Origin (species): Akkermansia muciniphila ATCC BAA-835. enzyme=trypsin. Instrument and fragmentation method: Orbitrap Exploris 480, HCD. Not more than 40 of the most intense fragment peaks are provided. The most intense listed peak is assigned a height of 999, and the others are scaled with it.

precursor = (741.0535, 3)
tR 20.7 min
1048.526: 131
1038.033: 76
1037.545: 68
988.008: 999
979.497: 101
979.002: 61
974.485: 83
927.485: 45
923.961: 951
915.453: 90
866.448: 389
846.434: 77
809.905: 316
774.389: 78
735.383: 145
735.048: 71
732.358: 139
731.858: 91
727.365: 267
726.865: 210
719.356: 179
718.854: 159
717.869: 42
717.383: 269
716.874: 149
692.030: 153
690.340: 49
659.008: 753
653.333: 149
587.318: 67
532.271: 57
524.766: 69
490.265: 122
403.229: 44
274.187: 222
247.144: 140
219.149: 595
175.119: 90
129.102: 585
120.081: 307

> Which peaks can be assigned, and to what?
175.119 -> y1 +R, 274.187 -> y2 +V, 403.229 -> y3 +E, 532.271 -> y4 +E, 717.383 -> y6 +GK, 846.434 -> y7 +E, 1048.526 -> y9 +TT, 524.766 -> y9 2+, 716.874 -> y12 2+ +RLD, 774.389 -> y13 2+ +D, 809.905 -> y14 2+ +A, 866.448 -> y15 2+ +I, 923.961 -> y16 2+ +D, 988.008 -> y17 2+ +K, 659.008 -> y17 3+, 1037.545 -> y18 2+ +V, 692.030 -> y18 3+, 247.144 -> b2 +FV, 490.265 -> b4 +KD, 587.318 -> b10 2+, 974.485 -> b17 2+, 915.453 -> y16-NH3 2+, 979.002 -> y17-H2O 2+, 979.497 -> y17-NH3 2+, 219.149 -> a2, 735.048 -> precursor-H2O 3+, 735.383 -> precursor-NH3 3+, 120.081 -> F immonium

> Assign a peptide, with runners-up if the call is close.
FVKDIADRLDTTEGKEEVR
Certainty: firm
Other contenders: -